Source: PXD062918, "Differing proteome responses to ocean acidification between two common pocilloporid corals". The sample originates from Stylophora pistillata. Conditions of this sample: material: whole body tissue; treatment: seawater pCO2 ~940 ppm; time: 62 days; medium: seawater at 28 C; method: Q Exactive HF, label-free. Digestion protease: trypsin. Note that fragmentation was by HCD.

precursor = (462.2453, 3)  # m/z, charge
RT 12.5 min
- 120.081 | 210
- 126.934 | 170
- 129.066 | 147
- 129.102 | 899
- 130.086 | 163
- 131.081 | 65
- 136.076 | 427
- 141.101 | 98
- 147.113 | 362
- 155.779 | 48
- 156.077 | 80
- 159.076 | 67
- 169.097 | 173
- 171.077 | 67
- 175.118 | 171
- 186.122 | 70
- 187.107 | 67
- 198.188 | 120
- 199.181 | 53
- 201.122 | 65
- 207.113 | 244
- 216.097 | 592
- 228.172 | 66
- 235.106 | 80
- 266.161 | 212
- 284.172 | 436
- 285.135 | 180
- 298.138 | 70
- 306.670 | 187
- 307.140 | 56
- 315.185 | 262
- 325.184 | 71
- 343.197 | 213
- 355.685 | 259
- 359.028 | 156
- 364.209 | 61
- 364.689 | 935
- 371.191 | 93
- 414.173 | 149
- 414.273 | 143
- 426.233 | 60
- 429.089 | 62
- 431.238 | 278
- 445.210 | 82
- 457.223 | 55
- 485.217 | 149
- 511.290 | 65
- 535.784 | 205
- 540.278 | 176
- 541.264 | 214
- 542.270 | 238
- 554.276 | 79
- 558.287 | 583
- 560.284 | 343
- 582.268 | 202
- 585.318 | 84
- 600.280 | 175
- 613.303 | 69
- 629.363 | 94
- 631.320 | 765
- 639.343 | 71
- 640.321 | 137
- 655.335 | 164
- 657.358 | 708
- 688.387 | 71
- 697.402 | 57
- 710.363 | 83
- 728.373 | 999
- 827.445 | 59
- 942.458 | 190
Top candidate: TNVKDVPAEFHK
Assignment confidence: 99%
Other possibilities: none
Formula: C62H97N17O19
Theoretical neutral mass: 1383.7147 Da
Precursor mass error: -0.4 ppm
Matched intensity: 74%
Backbone bonds with an ion: 10 of 11
Protein: L-dopachrome isomerase (2, A0A2B4RMW6)
Position in protein: 8-19
Protein's organism: Stylophora pistillata
Observed mass: 1383.714 Da
Residues whose order the peaks leave open: T1-N2
Explained peaks: 120.081 [F immonium] | 129.102 [y1-H2O] | 130.086 [y1-NH3] | 141.101 [int(PA-CO)] | 147.113 [y1] | 169.097 [int(PA)] | 216.097 [b2] | 228.172 [int(VK)] | 266.161 [y2-H2O] | 284.172 [y2] | 285.135 [int(FH)] | 298.138 [b3-NH3] | 343.197 [int(VKD)] | 355.685 [y6-H2O²⁺] | 364.689 [y6²⁺] | 414.173 [int(EFH)] | 426.233 [b4-NH3] | 431.238 [y3] | 445.210 [int(PAEF)] | 485.217 [int(AEFH)] | 535.784 [y9²⁺] | 540.278 [b5-H2O] | 541.264 [b5-NH3] | 542.270 [y4-H2O] | 558.287 [b5] | 560.284 [y4] | 582.268 [int(PAEFH)] | 585.318 [y10²⁺] | 613.303 [y5-H2O] | 629.363 [a6] | 631.320 [y5] | 639.343 [b6-H2O] | 657.358 [b6] | 710.363 [y6-H2O] | 728.373 [y6] | 827.445 [y7] | 942.458 [y8]